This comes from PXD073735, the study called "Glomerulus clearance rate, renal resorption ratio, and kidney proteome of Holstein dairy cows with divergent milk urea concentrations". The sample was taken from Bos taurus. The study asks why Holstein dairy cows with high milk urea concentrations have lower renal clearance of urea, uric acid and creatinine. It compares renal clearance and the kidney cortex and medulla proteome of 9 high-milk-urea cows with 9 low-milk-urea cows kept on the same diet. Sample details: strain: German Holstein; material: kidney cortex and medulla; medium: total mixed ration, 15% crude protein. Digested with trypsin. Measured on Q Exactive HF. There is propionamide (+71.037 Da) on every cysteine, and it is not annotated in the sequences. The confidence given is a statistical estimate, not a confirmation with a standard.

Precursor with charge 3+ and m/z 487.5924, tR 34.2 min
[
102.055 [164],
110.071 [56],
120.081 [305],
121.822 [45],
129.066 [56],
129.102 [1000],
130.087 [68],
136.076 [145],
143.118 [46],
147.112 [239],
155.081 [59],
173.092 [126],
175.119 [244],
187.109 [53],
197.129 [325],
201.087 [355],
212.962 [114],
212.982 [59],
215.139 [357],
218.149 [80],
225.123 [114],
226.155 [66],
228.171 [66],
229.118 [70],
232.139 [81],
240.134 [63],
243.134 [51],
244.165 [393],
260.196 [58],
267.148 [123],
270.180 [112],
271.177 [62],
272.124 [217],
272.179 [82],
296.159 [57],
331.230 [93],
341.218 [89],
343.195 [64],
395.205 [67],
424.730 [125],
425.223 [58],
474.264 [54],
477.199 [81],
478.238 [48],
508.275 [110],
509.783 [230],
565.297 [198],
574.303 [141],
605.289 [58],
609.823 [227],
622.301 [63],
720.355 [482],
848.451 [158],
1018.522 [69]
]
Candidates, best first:
1. ELAEAVKPDYTPK: confident
Modifications: none
Formula: C66H105N15O22
Calculated monoisotopic mass: 1459.7559 Da
Mass error: -0.3 ppm
Matched intensity: 67%
Bonds covered: 9 of 12
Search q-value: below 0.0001
From protein: Beta-ureidopropionase (UPB1, A7MBE8)
Species: Bos taurus
Order taken from the database: E1-L2, P8-D9, Y10-T11
Assigned peaks: 147.112 y1 | 244.165 y2 | 508.275 y4 | 720.355 y6 | 848.451 y7 | 424.730 y7++ | 474.264 y8++ | 509.783 y9++ | 574.303 y10++ | 609.823 y11++ | 243.134 b2 | 129.102 y1-H2O | 130.087 y1-NH3 | 226.155 y2-H2O | 605.289 y5-H2O | 565.297 y10-H2O++ | 225.123 b2-H2O | 296.159 b3-H2O | 102.055 a1 | 215.139 a2 | 173.092 internal AE-CO | 201.087 internal AE | 228.171 internal VK | 272.124 internal AEA | 477.199 internal PDYT | 136.076 imm Y